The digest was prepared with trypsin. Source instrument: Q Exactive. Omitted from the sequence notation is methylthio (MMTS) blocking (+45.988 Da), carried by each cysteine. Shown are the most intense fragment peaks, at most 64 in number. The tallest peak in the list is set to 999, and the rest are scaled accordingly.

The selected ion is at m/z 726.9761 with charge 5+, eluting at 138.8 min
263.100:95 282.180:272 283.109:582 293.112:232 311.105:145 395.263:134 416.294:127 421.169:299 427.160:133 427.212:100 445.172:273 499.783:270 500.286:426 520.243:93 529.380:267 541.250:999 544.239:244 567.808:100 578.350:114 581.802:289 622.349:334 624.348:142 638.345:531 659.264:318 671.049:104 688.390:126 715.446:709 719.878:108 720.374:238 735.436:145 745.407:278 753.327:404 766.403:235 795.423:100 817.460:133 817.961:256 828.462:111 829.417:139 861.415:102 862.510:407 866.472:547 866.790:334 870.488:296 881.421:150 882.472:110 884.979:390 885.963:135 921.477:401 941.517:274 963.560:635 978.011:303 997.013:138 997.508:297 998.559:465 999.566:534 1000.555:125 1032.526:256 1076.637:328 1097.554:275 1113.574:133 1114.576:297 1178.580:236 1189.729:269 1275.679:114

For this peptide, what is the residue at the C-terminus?
K, that is, lysine.

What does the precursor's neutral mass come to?
Mass (neutral) 3629.844 Da, computed as (m/z − 1.00728) × 5.

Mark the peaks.
y3 +LRK	416.29
y4 +L	529.38
y6 +GE	715.45
y7 +F	862.51
y8 +T	963.56
y9 +I	1076.64
y10 +I	1189.73
y14++	817.46
y17++ +DDE	997.01
y18++ +A	1032.53
y20++ +YE	1178.58
b4	427.21
b5 +N	541.25
b7 +PD	753.33
b8 +K	881.42
b11++ +PAL	581.80
b12 +I	1275.68
b12++	638.35
b13++ +Y	719.88
int(PAL)	282.18
int(PALI)	395.26
int(PDKPAL)	622.35
y14++ isotope	817.96
y17++ isotope	997.51

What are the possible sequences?
1. HAFANPDKPALIYEADDESDNKIITFGELLRK, 99%

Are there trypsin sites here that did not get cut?
2 found, after K22 and R31.

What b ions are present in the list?
b4, b5, b7, b8, b11, b12 and b13.

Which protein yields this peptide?
Acetyl-coenzyme A synthetase 2 (ACS2, P52910), residues 100 to 131.